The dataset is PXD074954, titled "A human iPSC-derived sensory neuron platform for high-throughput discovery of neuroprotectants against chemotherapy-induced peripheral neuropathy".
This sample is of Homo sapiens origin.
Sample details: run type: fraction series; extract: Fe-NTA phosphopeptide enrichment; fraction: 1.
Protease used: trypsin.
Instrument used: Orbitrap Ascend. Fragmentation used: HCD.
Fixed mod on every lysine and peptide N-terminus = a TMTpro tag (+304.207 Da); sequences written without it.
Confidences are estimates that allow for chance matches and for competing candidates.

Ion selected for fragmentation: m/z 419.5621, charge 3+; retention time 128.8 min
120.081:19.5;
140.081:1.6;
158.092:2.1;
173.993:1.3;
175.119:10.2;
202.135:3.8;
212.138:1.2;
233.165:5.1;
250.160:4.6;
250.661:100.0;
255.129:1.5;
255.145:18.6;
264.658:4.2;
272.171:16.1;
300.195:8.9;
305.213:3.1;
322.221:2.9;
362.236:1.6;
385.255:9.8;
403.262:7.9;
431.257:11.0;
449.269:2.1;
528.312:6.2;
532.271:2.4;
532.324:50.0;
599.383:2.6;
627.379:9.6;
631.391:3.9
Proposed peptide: GS[Phospho]PVFLPR
P(correct): 0.99
Calculated monoisotopic mass: 1255.6651 Da | Precursor mass error: -0.5 ppm | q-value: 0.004 | Protein: Cyclin-dependent kinase 12 (CDK12, Q9NYV4) | Residues: 422-429 | Taxon: Homo sapiens | Order not fixed by the main ion series: S2-P3
What each peak is: 120.08 imm F, 158.09 y1-NH3, 175.12 y1, 255.15 y2-NH3, 272.17 y2, 305.21 tag ion, 362.24 b1, 385.26 y3, 431.26 b2-H3PO4, 528.31 b3-H3PO4, 532.32 y4, 627.38 b4-H3PO4, 631.39 y5